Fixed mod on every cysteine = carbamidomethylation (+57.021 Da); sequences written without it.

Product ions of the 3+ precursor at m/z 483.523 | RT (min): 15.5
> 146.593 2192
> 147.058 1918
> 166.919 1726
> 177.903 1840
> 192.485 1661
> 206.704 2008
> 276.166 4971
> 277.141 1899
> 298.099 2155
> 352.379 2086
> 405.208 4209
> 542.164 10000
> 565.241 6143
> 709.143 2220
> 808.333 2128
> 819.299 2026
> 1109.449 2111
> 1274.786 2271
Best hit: HCEDVNECETR (prob. 99%)
Monoisotopic mass: 1447.5456 Da | Backbone bonds with an ion: 6 of 10 | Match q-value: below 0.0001 | Protein match: Fibulin-2 (Fbln2, P37889) | Location: 977-987 | Species: Mus musculus
Ion assignments:
276.166: y2+
298.099: b2+
405.208: y3+
542.164: b4+
565.241: y4+
808.333: y6+

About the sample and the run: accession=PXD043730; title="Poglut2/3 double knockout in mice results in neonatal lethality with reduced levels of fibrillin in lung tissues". The sample comes from Mus musculus. Peptides were produced with trypsin as the protease. The mass spectrometer used was Q Exactive, with HCD as the fragmentation method.